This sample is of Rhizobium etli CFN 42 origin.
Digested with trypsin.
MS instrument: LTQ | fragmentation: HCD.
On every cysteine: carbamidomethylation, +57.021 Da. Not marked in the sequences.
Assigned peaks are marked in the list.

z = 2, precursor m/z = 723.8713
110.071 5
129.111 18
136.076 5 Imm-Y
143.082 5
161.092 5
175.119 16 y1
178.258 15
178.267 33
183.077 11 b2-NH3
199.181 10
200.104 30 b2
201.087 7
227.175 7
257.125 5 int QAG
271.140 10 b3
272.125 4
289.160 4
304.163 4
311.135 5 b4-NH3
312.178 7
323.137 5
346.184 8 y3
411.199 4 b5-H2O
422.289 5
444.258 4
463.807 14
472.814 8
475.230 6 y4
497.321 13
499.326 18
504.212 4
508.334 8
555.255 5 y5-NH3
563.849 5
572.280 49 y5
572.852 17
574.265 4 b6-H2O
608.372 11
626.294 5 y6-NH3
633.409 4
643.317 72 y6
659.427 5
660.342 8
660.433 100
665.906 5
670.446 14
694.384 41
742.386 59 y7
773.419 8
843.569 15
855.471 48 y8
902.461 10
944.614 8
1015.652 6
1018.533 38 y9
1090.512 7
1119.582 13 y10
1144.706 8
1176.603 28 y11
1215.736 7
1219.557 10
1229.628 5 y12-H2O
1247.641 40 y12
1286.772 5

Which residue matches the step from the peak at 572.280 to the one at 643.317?
It works out to 71.037, which fits alanine (A) (residue mass 71.037).

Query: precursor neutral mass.
From (m/z − 1.00728) × 2 we get 1445.728 Da.

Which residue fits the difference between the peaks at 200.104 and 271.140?
Gap 71.036: alanine (A), residue mass 71.037.

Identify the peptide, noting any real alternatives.
AQAGTYLVAPENGR, firm, 99%